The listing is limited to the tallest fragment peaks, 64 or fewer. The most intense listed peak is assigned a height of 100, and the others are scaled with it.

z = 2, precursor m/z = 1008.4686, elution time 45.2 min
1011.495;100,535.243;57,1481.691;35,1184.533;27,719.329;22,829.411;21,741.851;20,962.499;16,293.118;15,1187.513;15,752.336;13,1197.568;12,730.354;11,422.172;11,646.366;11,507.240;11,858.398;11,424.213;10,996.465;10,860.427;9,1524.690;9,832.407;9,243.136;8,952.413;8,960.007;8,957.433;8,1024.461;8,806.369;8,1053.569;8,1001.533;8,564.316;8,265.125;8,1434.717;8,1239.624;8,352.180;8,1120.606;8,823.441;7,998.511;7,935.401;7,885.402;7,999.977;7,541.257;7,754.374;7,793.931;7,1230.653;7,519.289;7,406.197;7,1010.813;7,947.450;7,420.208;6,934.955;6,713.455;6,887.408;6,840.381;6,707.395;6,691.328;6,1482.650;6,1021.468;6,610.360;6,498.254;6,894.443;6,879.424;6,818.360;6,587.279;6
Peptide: IEYEPSIYYQYFASDK
Posterior probability: 99%
Theoretical neutral mass: 2014.9200 Da; Protein: Type IX secretion system membrane protein, PorP/SprF family (SAMN05444388_108157, A0A1M5RI41); Protein's organism: Flavobacterium johnsoniae; Measured neutral mass: 2014.923 Da; Order taken from the database: I1-E2, P5-S6, Y11-F12, A13-K16
What each peak is: 420.208: y4, 730.354: y6, 858.398: y7, 1021.468: y8, 1184.533: y9, 1481.691: y12, 887.408: y14 2+, 243.136: b2, 406.197: b3, 535.243: b4, 719.329: b6, 832.407: b7, 840.381: y7-H2O

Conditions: organism=Flavobacterium johnsoniae. Proteolytic enzyme: trypsin. The experiment used timsTOF Pro as its mass spectrometer.